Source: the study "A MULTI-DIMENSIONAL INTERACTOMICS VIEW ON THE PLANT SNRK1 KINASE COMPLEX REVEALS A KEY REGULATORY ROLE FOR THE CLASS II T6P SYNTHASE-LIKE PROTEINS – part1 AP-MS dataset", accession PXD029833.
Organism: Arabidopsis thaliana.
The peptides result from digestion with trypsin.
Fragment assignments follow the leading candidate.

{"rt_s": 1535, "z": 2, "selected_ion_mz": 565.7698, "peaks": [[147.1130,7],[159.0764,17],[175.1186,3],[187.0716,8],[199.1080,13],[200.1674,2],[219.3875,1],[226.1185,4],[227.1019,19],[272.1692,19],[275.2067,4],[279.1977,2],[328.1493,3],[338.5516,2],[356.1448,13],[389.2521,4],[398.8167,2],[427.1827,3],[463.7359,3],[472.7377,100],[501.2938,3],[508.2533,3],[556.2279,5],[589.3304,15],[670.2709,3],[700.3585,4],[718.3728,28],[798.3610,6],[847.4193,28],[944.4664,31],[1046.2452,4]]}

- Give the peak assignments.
  y1 147.1130 | y2 275.2067 | y3 389.2521 | y5 589.3304 | y6 718.3728 | y7 847.4193 | y8 944.4664 | y8(2+) 472.7377 | y9(2+) 508.2533 | b2 187.0716 | y6-H2O 700.3585 | y8-H2O(2+) 463.7359 | a2 159.0764 | int(PE-CO) 199.1080 | int(PE) 227.1019 | int(PEE) 356.1448 | int(APEE) 427.1827 | int(PEEAE) 556.2279 | int(PEEAEN) 670.2709

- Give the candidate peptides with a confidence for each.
  DAPEEAENKK (99%)

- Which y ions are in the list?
  y1, y2, y3, y5, y6, y7, y8 and y9.

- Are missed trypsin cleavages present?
  1 (after K9).

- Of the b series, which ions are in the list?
  b2.

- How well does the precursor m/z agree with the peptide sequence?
  Error in ppm: -0.1 (calculated m/z 565.7698).